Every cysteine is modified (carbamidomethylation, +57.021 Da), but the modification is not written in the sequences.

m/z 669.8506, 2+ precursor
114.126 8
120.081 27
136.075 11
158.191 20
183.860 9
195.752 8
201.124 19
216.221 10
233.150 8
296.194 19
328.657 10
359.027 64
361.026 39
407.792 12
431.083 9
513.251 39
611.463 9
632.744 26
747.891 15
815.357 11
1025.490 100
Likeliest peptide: ISLPIEDYFNK
Confidence: probable, 90%
Modifications: none | Molecular formula: C63H95N13O19 | Theoretical neutral mass: 1337.6867 Da | Bonds covered: 3 of 10 | Protein's organism: Homo sapiens | Measured neutral mass: 1337.687 Da | Stretches of unproven order: I1-S2, P4-I5, E6-K11
Peaks accounted for: 815.357 y_6 | 1025.490 y_8 | 513.251 y_8(2+) | 201.124 b_2 | 296.194 b_3-H2O | 120.081 imm. F | 136.075 imm. Y

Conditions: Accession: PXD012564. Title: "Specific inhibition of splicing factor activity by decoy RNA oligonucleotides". Taxon: Homo sapiens. Recorded for this sample: strain: HEK293; material: nuclear extract; extract: biotinylated RNA oligonucleotide pull-down. Proteolytic enzyme: trypsin. For these measurements the instrument was Q Exactive. The software merged each recognised isotope cluster into one peak at charge 1.